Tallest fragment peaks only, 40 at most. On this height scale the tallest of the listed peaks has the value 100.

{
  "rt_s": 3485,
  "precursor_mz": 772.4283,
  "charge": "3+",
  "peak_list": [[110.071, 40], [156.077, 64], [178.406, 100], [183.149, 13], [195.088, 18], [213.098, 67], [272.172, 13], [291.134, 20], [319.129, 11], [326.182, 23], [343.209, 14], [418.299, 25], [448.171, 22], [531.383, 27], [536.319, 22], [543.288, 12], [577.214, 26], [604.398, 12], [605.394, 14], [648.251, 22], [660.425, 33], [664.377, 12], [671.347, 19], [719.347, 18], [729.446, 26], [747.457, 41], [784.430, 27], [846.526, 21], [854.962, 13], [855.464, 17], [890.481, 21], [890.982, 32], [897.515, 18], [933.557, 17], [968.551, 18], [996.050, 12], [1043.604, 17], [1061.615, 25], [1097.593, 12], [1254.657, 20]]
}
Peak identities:
110.071,H immonium
156.077,y1
195.088,y2-H2O
213.098,y2
326.182,y3
418.299,b1
531.383,b2
536.319,y5
660.425,b3
664.377,y7
729.446,b4-H2O
747.457,b4
846.526,b5
854.962,b13++
855.464,b13++ isotope
890.481,b14++
890.982,b14++ isotope
933.557,b6
1043.604,b7-H2O
1061.615,b7
1254.657,y12
Candidates:
1. (tmtpro)-LIESVSQPLENHGAPIIGH (prob. 99%)
Modified residues: a TMTpro tag on the N-terminus
Calculated mass: 2314.2606 Da
Intensity explained: 59%
Bond coverage: 13 of 18
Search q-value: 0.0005
Species: Homo sapiens

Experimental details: The sample was sourced from Homo sapiens. Proteolysis was carried out with trypsin. The instrument in this experiment was Orbitrap Fusion Lumos; ions were fragmented by HCD.